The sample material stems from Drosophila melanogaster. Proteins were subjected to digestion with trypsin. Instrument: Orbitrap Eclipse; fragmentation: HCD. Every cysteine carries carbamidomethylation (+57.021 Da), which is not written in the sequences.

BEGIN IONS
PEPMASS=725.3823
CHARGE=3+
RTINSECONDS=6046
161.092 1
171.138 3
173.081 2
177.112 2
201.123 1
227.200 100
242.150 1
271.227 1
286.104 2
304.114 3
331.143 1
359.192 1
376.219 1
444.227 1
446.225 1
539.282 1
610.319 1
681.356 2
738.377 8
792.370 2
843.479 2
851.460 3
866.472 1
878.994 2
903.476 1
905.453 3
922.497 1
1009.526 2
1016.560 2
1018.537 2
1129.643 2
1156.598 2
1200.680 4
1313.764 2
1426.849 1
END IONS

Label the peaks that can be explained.
376.219: y4
539.282: y5
610.319: y6
681.356: y7
738.377: y8
851.460: y9
922.497: y10
1009.526: y11
1156.598: y12
792.370: b9
905.453: b10
1018.537: b11
201.123: y2-NH3
359.192: y4-NH3

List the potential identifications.
FGVMGAASAIIFSALGAAYGTAK
P(correct): 0.99

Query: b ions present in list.
b9, b10 and b11.

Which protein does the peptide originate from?
V-type proton ATPase 16 kDa proteolipid subunit c (Vha16-1, P23380), residues 16 to 38.

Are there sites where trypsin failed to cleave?
Missed cleavages: none.

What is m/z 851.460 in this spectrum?
For m/z 851.460, the assignment is y9: the last 9 residues (LGAAYGTAK), charge 1+.